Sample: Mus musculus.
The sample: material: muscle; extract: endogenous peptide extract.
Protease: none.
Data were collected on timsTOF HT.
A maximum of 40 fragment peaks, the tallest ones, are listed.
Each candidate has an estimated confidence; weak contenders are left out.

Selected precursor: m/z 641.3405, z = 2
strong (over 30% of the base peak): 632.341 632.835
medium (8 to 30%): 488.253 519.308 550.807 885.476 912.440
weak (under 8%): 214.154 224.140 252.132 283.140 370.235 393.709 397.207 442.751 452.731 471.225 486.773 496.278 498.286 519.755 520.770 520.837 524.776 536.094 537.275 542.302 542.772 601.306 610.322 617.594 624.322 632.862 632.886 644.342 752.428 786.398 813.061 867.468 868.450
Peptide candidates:
1. QLKSGGSQVKSY - 90%
Mods: none | Chemical formula: C55H92N16O19 | Calculated monoisotopic mass: 1280.6725 Da | Mass error: -4.7 ppm | Bonds covered: 5 of 11 | Observed mass: 1280.666 Da | Stretches of unproven order: Q1-L2, S4-Q8, K10-S11
Ion assignments: y3 at 397.207, y4 at 496.278, y9 at 912.440, y10^2+ at 520.770, b8 at 786.398, b8^2+ at 393.709, b9 at 885.476, b11^2+ at 550.807, b2-18 at 224.140, b9-18 at 867.468, b9-17 at 868.450, b10-18^2+ at 498.286, a2 at 214.154, p-18^2+ at 632.341, p-17^2+ at 632.835